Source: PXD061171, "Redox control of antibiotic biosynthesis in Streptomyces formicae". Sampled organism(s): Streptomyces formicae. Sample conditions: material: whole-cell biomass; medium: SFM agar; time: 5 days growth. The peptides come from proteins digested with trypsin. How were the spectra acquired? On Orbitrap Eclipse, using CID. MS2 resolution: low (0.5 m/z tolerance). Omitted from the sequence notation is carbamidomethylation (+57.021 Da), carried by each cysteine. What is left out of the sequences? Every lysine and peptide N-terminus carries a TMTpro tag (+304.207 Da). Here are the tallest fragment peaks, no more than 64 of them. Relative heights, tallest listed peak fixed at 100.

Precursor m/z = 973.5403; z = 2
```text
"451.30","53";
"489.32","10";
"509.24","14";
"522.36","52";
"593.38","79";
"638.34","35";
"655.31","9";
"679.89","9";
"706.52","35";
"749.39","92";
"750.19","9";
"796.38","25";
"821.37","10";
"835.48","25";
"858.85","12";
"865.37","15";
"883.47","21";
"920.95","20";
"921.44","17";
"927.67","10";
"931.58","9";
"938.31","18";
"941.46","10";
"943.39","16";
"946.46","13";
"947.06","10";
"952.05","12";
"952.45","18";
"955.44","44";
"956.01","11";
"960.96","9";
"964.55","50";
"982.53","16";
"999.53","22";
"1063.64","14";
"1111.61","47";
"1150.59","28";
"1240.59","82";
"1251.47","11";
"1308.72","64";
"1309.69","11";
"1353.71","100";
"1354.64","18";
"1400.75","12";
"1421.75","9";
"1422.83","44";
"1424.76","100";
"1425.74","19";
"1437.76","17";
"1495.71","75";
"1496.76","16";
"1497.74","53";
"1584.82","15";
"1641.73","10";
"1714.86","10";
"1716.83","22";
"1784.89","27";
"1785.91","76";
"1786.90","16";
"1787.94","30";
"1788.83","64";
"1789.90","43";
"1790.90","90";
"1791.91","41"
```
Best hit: GFEGTSVEEIAAK
Certainty: 0.99
Lower-ranked matches: n/a
Molecular formula: C74[13C]14H142N16[15N]4O28
Precursor mass error: +0.4 ppm
Intensity explained: 50%
Residues whose order the peaks leave open: G4-T5
Labelled peaks:
```text
"451.30","53" [y1];
"489.32","10" [unknown];
"509.24","14" [b2];
"522.36","52" [y2];
"593.38","79" [y3];
"638.34","35" [b3];
"655.31","9" [unknown];
"679.89","9" [unknown];
"706.52","35" [y4];
"749.39","92" [unknown];
"750.19","9" [unknown];
"796.38","25" [b5];
"821.37","10" [unknown];
"835.48","25" [y5];
"858.85","12" [unknown];
"865.37","15" [b6-H2O];
"883.47","21" [b6];
"920.95","20" [unknown];
"921.44","17" [unknown];
"927.67","10" [unknown];
"931.58","9" [unknown];
"938.31","18" [unknown];
"941.46","10" [unknown];
"943.39","16" [unknown];
"946.46","13" [y6-H2O];
"947.06","10" [unknown];
"952.05","12" [unknown];
"952.45","18" [unknown];
"955.44","44" [unknown];
"956.01","11" [unknown];
"960.96","9" [unknown];
"964.55","50" [unknown];
"982.53","16" [b7];
"999.53","22" [unknown];
"1063.64","14" [y7];
"1111.61","47" [b8];
"1150.59","28" [y8];
"1240.59","82" [b9];
"1251.47","11" [unknown];
"1308.72","64" [y10];
"1309.69","11" [y10 isotope];
"1353.71","100" [b10];
"1354.64","18" [b10 isotope];
"1400.75","12" [unknown];
"1421.75","9" [unknown];
"1422.83","44" [unknown];
"1424.76","100" [b11];
"1425.74","19" [b11 isotope];
"1437.76","17" [y11];
"1495.71","75" [b12];
"1496.76","16" [b12 isotope];
"1497.74","53" [unknown];
"1584.82","15" [y12];
"1641.73","10" [unknown];
"1714.86","10" [unknown];
"1716.83","22" [unknown];
"1784.89","27" [unknown];
"1785.91","76" [unknown];
"1786.90","16" [unknown];
"1787.94","30" [unknown];
"1788.83","64" [unknown];
"1789.90","43" [unknown];
"1790.90","90" [unknown];
"1791.91","41" [unknown]
```